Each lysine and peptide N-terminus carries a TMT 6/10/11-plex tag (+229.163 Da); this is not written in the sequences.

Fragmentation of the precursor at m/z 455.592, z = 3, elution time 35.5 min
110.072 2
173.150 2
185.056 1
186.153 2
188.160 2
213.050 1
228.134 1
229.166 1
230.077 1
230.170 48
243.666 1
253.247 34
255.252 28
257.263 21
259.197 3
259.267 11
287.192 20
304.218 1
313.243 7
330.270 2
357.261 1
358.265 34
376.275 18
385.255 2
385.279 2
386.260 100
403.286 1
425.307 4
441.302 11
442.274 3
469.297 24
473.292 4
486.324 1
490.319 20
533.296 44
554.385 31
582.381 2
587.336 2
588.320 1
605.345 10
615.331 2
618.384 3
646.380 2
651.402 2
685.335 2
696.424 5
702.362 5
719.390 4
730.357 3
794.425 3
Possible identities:
1. GVM(ox)LNDNK | 50%
2. GVM(ox)INDNK | 50%
Neutral mass: 1363.754 Da
Annotation, assuming the first: 376.275 is y1 | 490.319 is y2 | 605.345 is y3 | 719.390 is y4 | 287.192 is b1 | 386.260 is b2 | 533.296 is b3 | 646.380 is b4 | 473.292 is y2-NH3 | 587.336 is y3-H2O | 588.320 is y3-NH3 | 702.362 is y4-NH3 | 469.297 is b3-CH4SO | 582.381 is b4-CH4SO | 696.424 is b5-CH4SO | 259.197 is a1 | 358.265 is a2 | 618.384 is a4 | 228.134 is internal LN | 230.077 is internal ND | 230.170 is whole tag

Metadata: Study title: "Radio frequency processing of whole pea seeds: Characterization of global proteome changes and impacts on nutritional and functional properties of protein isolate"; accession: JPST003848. The sample is from Lathyrus oleraceus subsp. oleraceus. The sample: material: seed protein isolate. Proteins were cut into peptides with trypsin. These spectra were measured on Q Exactive.